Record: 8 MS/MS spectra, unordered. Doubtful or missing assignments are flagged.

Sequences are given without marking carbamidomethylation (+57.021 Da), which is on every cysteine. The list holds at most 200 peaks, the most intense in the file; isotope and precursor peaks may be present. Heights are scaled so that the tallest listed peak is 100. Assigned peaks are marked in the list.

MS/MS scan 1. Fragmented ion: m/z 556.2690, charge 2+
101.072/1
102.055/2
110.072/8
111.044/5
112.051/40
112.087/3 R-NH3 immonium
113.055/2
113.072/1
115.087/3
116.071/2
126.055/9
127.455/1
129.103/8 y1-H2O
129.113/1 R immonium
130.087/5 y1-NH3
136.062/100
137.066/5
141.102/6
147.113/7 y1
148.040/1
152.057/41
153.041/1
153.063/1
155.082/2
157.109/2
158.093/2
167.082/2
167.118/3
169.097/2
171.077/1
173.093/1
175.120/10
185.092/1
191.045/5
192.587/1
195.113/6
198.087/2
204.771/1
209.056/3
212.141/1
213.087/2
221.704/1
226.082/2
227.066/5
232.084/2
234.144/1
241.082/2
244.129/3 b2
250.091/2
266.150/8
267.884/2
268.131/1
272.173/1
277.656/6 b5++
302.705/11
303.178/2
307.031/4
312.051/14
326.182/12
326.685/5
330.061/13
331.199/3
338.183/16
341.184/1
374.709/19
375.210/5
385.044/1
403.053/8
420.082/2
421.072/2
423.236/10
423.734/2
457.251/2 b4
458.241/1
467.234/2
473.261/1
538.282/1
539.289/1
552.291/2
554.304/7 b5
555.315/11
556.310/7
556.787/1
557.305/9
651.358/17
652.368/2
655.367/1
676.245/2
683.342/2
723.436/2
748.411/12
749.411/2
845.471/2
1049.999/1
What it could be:
  KDGRPMLS[Phospho]K | 75%
  KDRGPMLS[Phospho]K | 10%
  DKGRPMLS[Phospho]K | 5%

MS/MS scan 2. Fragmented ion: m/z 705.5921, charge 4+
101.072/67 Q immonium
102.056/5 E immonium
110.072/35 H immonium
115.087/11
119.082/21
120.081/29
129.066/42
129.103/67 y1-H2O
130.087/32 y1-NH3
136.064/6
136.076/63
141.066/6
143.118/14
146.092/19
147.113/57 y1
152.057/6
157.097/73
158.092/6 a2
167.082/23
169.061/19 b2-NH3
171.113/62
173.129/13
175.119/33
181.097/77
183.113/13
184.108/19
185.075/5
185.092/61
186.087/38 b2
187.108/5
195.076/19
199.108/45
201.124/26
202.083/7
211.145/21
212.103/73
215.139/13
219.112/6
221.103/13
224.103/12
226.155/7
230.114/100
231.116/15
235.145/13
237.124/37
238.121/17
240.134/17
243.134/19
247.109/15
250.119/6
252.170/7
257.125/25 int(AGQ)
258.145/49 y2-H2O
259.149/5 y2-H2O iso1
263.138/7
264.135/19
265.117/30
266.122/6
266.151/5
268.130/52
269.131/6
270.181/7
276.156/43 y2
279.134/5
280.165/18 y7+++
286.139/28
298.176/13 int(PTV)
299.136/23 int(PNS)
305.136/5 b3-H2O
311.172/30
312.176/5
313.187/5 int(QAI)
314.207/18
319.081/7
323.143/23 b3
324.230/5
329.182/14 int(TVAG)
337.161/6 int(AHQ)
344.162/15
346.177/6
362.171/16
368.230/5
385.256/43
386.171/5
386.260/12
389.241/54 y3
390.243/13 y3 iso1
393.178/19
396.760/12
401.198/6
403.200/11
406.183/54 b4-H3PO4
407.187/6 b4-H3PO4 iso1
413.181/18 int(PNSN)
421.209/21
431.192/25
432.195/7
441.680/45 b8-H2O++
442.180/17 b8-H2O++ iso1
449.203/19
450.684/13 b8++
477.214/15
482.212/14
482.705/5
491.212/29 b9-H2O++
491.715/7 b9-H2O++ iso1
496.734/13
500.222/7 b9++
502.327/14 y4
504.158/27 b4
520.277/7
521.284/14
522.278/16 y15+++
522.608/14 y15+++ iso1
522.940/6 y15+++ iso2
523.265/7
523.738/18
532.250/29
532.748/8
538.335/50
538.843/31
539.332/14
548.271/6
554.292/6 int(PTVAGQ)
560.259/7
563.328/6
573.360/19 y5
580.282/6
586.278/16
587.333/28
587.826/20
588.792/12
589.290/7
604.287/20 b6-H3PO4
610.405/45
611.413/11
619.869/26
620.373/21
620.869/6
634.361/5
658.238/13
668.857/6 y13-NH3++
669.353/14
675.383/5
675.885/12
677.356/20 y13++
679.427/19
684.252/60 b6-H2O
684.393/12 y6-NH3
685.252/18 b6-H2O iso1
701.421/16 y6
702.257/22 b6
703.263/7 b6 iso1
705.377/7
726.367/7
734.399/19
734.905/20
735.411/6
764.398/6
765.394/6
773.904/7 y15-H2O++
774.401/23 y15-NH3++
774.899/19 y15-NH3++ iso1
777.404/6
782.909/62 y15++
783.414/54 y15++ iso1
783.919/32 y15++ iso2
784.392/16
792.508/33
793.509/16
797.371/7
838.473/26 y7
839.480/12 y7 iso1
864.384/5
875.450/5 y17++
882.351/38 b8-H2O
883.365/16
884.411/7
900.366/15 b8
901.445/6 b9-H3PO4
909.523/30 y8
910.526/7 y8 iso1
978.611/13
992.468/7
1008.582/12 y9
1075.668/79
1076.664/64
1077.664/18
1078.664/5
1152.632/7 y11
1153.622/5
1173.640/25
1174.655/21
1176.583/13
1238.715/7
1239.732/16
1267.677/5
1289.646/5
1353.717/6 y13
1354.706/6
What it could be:
  NAHT[Phospho]PTPTVAGQPNSNGSVAHQAIIEK | 98%
Chemical formula: C116H188N37O43P
Precursor mass error: -0.2 ppm
Protein's organism: Neurospora crassa

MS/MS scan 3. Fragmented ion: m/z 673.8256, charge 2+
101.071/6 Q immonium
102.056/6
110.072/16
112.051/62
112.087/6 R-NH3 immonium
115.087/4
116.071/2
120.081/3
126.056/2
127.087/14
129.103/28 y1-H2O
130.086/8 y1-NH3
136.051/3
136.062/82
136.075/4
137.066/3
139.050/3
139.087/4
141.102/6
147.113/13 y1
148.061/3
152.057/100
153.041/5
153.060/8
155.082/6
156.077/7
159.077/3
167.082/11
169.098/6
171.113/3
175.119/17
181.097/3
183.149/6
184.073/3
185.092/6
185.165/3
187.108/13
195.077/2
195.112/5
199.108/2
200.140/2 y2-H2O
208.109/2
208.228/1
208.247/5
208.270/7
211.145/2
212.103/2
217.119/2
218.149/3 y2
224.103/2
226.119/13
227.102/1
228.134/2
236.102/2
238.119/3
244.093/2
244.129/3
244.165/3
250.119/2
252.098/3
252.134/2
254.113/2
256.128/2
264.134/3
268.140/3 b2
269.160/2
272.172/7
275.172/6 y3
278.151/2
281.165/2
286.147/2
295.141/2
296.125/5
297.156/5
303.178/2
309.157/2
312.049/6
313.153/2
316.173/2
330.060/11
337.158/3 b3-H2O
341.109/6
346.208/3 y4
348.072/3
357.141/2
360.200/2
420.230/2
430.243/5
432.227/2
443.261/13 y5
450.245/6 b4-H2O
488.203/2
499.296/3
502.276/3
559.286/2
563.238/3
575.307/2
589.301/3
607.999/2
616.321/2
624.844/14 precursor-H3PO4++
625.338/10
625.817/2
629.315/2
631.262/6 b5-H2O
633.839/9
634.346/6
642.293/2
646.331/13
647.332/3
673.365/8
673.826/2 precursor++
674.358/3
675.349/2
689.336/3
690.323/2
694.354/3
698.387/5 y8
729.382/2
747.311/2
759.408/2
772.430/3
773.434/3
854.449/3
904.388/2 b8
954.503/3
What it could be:
  [Gln->pyro-Glu]-QRSIT[Phospho]PSAPAGAK | 50%
  [Gln->pyro-Glu]-QRS[Phospho]ITPSAPAGAK | 40%
Protein's organism: Neurospora crassa

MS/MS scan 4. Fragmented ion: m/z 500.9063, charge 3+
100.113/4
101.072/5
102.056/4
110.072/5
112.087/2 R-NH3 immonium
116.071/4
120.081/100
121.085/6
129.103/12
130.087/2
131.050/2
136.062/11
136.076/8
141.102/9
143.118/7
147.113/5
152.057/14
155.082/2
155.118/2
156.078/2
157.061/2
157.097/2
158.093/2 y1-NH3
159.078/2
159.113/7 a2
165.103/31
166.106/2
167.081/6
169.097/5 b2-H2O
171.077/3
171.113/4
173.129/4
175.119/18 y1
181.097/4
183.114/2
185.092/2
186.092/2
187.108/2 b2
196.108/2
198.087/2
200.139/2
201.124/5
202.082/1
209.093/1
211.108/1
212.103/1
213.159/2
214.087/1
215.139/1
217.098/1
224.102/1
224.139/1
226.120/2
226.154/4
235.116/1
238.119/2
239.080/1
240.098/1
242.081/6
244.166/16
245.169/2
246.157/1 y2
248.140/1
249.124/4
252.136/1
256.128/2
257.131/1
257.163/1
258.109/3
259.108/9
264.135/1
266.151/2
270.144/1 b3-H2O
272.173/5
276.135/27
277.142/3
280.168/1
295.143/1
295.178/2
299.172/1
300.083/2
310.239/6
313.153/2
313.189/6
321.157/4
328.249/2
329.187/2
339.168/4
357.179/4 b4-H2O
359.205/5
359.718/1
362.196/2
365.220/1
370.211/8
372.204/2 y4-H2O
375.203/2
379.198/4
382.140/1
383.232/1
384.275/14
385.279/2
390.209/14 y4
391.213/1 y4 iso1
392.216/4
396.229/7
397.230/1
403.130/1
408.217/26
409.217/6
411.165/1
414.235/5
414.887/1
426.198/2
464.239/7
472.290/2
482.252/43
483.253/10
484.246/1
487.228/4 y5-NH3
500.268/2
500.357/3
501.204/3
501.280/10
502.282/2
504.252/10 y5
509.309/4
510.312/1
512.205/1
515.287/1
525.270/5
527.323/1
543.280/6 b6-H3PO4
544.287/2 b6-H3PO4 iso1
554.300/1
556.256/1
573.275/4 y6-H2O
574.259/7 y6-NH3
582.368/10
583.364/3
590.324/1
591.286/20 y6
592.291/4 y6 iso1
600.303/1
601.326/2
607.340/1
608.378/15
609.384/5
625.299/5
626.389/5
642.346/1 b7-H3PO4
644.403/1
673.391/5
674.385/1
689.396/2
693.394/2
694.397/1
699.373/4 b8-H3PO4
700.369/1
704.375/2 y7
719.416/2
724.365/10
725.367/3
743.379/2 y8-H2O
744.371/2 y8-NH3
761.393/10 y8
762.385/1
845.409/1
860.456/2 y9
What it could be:
  SVTSS[Phospho]VVGLSNGSAR | 40%
  SVTS[Phospho]SVVGLSNGSAR | 30%
  SVT[Phospho]SSVVGLSNGSAR | 15%
  S[Phospho]VTSSVVGLSNGSAR | 10%
Protein's organism: Neurospora crassa

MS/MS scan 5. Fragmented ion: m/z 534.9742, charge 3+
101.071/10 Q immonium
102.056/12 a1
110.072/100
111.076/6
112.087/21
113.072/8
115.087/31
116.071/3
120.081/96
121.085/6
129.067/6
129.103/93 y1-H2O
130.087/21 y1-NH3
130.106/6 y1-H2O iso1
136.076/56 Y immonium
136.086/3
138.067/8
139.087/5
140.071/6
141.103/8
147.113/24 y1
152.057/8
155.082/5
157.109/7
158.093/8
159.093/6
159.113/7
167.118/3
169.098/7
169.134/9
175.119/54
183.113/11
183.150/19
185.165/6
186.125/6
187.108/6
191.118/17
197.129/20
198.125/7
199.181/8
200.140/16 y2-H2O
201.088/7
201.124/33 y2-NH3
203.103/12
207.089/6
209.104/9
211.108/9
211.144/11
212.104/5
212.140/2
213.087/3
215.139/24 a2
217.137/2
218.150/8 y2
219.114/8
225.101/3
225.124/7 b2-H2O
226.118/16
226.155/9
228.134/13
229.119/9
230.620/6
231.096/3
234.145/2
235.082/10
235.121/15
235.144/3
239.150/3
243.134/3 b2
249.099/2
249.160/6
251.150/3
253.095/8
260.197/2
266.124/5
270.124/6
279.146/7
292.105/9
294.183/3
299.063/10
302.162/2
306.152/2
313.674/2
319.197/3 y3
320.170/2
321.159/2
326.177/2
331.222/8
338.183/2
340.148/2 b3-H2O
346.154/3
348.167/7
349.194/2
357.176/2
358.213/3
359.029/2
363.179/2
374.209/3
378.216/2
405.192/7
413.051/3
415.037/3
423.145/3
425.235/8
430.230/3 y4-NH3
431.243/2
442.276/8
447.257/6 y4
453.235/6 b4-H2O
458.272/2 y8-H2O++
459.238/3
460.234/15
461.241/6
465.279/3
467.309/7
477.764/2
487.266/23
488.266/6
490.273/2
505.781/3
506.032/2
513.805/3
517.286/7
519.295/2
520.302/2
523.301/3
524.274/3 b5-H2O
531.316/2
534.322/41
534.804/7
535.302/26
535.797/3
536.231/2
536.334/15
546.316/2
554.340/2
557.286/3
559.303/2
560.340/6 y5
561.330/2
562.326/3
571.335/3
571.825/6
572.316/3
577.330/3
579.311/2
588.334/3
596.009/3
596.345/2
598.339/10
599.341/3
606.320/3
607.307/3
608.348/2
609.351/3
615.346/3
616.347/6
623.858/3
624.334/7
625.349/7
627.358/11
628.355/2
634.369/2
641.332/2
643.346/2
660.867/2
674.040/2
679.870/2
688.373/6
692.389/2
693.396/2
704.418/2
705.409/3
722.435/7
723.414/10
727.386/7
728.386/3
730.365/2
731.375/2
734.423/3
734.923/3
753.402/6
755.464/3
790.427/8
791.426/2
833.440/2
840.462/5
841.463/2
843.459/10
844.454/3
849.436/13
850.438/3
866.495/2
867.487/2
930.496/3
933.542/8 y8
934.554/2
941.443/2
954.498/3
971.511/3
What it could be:
  ELDLAKPIYLQTAK | 99%
Chemical formula: C74H123N17O22
Precursor mass error: -1.3 ppm
Protein's organism: Neurospora crassa

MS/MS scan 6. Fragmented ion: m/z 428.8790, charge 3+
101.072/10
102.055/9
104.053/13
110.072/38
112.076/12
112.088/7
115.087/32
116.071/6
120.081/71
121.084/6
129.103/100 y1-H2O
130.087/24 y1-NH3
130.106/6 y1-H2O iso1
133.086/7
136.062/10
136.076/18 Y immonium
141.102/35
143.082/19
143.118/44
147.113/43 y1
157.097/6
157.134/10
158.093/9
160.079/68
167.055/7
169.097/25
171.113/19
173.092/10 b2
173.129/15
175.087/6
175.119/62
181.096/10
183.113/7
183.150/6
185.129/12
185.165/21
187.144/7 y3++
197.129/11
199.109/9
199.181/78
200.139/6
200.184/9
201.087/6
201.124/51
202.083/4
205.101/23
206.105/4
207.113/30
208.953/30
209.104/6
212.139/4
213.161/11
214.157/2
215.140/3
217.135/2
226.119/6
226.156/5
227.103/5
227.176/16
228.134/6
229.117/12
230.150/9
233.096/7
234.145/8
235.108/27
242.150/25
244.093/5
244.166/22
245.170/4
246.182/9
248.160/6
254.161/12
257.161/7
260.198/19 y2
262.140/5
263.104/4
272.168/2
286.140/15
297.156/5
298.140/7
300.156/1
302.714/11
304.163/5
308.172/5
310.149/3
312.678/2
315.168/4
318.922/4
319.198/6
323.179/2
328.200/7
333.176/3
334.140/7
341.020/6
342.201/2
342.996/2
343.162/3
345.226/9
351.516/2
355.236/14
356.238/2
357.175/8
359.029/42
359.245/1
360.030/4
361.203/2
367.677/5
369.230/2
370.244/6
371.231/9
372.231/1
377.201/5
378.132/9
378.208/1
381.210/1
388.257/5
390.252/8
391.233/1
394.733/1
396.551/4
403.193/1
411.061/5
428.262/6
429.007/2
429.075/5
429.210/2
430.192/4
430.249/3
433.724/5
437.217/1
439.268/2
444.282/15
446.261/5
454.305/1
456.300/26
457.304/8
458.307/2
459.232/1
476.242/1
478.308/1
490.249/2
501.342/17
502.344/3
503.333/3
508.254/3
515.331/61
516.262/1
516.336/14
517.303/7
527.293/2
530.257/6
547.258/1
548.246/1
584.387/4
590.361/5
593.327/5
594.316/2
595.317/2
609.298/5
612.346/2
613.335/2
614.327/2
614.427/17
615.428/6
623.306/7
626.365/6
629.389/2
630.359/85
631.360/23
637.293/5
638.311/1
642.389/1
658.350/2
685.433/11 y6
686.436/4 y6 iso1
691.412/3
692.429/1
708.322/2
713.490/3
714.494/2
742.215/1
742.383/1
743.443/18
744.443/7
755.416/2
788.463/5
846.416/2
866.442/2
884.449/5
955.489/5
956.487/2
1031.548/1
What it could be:
  TAS[Phospho]PYTNPIIK | 50%
  TASPY[Phospho]TNPIIK | 30%
  TASPYT[Phospho]NPIIK | 5%
Protein's organism: Neurospora crassa

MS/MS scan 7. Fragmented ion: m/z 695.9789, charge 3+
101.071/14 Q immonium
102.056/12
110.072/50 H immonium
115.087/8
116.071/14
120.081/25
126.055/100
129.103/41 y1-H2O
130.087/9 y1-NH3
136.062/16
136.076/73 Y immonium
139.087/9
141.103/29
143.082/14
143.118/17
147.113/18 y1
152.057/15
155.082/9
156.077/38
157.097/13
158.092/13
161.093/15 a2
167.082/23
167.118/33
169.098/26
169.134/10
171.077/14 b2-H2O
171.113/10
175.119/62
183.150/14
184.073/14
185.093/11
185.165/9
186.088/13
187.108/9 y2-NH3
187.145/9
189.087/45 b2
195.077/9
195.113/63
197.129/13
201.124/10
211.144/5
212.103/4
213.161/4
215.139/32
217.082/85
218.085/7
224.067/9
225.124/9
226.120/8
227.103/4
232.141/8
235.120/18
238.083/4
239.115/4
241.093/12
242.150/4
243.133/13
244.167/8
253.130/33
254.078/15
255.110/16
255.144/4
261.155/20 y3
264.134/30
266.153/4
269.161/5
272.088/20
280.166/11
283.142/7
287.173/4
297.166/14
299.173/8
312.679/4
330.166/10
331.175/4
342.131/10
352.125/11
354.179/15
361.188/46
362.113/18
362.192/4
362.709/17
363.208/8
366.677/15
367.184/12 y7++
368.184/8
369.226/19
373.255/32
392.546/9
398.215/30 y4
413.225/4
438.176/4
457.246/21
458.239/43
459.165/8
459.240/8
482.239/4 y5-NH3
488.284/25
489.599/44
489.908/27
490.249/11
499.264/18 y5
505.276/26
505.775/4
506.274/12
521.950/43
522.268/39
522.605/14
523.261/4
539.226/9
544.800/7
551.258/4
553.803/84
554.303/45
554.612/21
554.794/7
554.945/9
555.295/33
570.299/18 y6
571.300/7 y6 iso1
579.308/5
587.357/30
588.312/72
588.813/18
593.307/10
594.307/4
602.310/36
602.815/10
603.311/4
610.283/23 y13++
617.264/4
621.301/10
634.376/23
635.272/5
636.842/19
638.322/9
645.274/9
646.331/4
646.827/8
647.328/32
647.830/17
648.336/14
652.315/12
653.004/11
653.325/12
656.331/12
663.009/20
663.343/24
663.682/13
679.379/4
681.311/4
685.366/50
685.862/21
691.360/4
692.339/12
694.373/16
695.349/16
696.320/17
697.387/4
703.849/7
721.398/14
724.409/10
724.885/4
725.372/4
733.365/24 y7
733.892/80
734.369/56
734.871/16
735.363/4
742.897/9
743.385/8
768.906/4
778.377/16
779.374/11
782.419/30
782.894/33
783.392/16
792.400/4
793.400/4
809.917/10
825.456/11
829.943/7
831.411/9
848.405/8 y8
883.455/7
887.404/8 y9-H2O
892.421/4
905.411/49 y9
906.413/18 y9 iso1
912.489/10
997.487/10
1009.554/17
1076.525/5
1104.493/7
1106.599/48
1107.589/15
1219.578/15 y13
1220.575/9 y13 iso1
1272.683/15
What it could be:
  TSS[Phospho]NGQLVGSGIGDYATHGGK | 70%
  TS[Phospho]SNGQLVGSGIGDYATHGGK | 15%
Protein's organism: Neurospora crassa

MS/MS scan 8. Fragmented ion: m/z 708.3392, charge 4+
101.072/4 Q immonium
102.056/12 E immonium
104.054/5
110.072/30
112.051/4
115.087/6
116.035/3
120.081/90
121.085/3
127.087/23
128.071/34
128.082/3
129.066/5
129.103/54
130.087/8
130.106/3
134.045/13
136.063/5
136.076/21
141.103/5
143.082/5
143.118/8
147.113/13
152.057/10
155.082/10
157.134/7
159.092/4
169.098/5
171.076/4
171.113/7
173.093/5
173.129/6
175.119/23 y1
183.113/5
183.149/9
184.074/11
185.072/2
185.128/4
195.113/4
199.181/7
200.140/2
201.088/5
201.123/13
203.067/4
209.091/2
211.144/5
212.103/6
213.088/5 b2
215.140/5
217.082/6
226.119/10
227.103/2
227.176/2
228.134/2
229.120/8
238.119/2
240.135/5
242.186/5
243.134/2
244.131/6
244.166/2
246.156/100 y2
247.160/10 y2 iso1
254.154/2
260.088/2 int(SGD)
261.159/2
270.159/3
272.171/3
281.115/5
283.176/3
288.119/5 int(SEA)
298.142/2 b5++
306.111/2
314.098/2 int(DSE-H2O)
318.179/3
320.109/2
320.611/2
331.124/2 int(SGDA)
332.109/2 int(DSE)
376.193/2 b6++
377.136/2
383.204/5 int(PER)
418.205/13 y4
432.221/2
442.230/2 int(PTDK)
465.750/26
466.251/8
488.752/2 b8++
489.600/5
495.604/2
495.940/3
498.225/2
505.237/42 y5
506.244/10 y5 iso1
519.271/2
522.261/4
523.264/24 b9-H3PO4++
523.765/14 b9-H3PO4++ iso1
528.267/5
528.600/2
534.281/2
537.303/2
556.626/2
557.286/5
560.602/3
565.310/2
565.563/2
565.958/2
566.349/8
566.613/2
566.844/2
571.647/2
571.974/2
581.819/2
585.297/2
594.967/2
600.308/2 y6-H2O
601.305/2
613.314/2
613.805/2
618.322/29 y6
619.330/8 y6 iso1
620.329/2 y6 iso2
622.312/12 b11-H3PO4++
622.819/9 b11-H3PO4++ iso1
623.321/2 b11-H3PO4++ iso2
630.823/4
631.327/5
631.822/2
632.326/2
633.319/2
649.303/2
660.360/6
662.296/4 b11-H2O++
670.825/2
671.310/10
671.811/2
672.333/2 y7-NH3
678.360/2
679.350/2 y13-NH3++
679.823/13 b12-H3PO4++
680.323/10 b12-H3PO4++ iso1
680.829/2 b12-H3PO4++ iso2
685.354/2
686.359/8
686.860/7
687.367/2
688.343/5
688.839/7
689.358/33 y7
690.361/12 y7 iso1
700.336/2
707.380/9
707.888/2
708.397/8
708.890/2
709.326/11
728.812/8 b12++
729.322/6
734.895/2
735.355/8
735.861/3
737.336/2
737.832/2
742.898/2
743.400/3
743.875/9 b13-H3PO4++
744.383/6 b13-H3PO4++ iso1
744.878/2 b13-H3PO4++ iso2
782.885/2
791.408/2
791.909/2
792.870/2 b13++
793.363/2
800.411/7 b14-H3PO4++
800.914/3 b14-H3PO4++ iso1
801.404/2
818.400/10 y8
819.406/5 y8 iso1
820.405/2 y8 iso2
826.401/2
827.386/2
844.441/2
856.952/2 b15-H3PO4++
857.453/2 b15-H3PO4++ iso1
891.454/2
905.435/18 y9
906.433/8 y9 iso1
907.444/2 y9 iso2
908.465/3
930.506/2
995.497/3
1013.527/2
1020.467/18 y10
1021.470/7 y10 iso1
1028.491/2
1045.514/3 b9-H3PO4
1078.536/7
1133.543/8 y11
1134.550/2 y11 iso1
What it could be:
  DPERPRPQS[Phospho]PTDKILDSEALSGDAR | 98%
Chemical formula: C114H189N36O46P
Precursor mass error: -0.6 ppm
Protein's organism: Neurospora crassa

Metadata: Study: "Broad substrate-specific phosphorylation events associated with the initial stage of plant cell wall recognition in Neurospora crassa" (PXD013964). Origin (species): Neurospora crassa. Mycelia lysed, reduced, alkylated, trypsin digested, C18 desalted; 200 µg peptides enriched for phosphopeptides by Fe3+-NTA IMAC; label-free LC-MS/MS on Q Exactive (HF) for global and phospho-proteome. The sample was digested using trypsin.